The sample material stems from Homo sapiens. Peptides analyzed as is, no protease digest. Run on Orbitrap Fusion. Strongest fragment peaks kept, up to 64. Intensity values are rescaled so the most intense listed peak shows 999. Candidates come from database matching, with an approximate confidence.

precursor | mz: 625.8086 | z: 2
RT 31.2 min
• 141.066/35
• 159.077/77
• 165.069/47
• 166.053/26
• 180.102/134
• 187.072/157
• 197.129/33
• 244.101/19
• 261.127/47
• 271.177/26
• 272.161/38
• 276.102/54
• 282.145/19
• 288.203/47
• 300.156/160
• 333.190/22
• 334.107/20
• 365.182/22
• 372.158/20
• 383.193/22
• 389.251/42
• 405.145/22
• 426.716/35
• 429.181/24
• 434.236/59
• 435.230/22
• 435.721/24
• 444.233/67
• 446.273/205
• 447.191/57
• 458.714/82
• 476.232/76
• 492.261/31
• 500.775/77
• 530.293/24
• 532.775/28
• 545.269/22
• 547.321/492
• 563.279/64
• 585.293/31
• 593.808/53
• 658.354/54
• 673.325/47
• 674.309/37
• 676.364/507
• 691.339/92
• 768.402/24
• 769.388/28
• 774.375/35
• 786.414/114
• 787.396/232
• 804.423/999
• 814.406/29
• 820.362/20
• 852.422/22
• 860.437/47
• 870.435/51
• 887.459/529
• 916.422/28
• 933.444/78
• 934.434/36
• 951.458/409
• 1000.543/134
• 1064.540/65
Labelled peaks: {"288.203": "y2", "389.251": "y3", "446.273": "y4", "547.321": "y5", "676.364": "y6", "804.423": "y7", "951.458": "y8", "476.232": "y8++", "1064.540": "y9", "532.775": "y9++", "187.072": "b2", "300.156": "b3", "447.191": "b4", "271.177": "y2-NH3", "530.293": "y5-NH3", "658.354": "y6-H2O", "786.414": "y7-H2O", "787.396": "y7-NH3", "887.459": "y8-CH4SO", "933.444": "y8-H2O", "934.434": "y8-NH3", "444.233": "y8-CH4SO++", "1000.543": "y9-CH4SO", "500.775": "y9-CH4SO++", "282.145": "b3-H2O", "383.193": "b4-CH4SO", "429.181": "b4-H2O", "159.077": "a2", "272.161": "a3", "593.808": "p-CH4SO++", "261.127": "internal IM[Oxidation]", "276.102": "internal M[Oxidation]Q", "405.145": "internal M[Oxidation]QE"}
Top candidate: GEIM[Oxidation]QETGTRI
Reliability: confident, 99%
Mods: oxidation on M4
Theoretical neutral mass: 1249.5973 Da
Error: +4.3 ppm
Explained intensity: 80%
Backbone bonds with an ion: 8 of 10
Species: Homo sapiens
Order not shown by the fragments: G1-E2, R10-I11